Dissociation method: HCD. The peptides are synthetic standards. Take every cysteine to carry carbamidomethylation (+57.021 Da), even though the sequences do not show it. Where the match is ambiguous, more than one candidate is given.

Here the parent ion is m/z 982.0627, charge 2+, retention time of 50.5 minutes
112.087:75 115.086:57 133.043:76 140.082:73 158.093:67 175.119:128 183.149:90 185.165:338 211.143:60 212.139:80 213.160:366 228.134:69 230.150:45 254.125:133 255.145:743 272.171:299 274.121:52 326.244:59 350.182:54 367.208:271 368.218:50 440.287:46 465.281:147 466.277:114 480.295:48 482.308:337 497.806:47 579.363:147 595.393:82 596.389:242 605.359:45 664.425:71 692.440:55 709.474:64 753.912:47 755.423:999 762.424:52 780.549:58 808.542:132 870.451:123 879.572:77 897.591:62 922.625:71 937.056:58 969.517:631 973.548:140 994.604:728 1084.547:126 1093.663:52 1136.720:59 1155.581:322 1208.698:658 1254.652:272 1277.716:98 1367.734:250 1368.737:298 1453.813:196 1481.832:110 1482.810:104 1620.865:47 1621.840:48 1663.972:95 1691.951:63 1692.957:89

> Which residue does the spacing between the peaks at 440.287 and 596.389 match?
The distance between the peaks is 156.102, which fits the residue mass of arginine (R), 156.101.

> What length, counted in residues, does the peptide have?
17 residues in total.

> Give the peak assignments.
175.12: y(1) +R; 272.17: y(2) +P; 482.31: y(4) +PL; 595.39: y(5) +L; 755.42: y(6) +C; 870.45: y(7) +D; 969.52: y(8) +V; 1084.55: y(9) +D; 1155.58: y(10) +A; 1254.65: y(11) +V; 1367.73: y(12) +L; 762.42: y(13)^2 +R; 213.16: b(2) +LV; 326.24: b(3) +I; 440.29: b(4) +N; 596.39: b(5) +R; 709.47: b(6) +L; 808.54: b(7) +V; 879.57: b(8) +A; 994.60: b(9) +D; 497.81: b(9)^2; 1093.66: b(10) +V; 1208.70: b(11) +D; 1368.74: b(12) +C; 1691.95: b(15) +LPL; 158.09: y(1)-NH3; 255.15: y(2)-NH3; 465.28: y(4)-NH3; 753.91: y(13)-NH3^2; 1620.87: y(14)-NH3; 579.36: b(5)-NH3; 692.44: b(6)-NH3; 185.17: a(2); 780.55: a(7); 973.55: p-NH3^2; 183.15: int LP-CO; 211.14: int LP; 228.13: int IN; 274.12: int CL; 112.09: imm(R-NH3); 133.04: imm(C(cam)); 1692.96: b(15) iso1

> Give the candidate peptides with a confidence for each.
LVINRLVADVDCLPLPR
Reliability: 99%

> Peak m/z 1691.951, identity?
The peak at m/z 1691.951 belongs to b(15), i.e. the first 15 residues (LVINRLVADVDCLPL), charge 1+.

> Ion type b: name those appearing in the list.
b2, b3, b4, b5, b6, b7, b8, b9, b10, b11, b12 and b15.